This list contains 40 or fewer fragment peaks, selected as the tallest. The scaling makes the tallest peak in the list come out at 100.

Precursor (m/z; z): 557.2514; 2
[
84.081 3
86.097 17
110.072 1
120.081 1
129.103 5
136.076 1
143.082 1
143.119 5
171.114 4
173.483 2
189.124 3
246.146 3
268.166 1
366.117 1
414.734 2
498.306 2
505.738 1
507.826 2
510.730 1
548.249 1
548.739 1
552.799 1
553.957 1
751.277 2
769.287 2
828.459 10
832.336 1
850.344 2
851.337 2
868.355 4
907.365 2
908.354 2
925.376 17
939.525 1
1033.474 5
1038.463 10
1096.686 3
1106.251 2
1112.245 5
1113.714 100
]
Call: SMM[+15.9949]STNTVGLG (confidence 0.60) or SM[+15.9949]MSTNTVGLG (confidence 0.35)
Too few site-determining ions to place the modification firmly.
Taxon: Homo sapiens
Ions assigned (best match): y2 = 189.12; y3 = 246.15; b3 = 366.12; b7 = 769.29; b8 = 868.36; b9 = 925.38; b10 = 1038.46; y2-H2O = 171.11; b7-H2O = 751.28; b8-H2O = 850.34; b8-NH3 = 851.34; b9-H2O = 907.37; b9-NH3 = 908.35; p-H2O 2+ = 548.25; p-NH3 2+ = 548.74; immonium L/I = 86.10

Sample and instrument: The sample originates from Homo sapiens. Recorded for this sample: run type: fraction series; strain: SK-N-MC expressing HLA-A*02:01; material: cells; health: Ewing sarcoma; treatment: untreated; extract: HLA class I peptides (bb7.2 immunoprecipitation); fraction: 7. These are peptides measured without any protease digest. The instrument in this experiment was Orbitrap Fusion.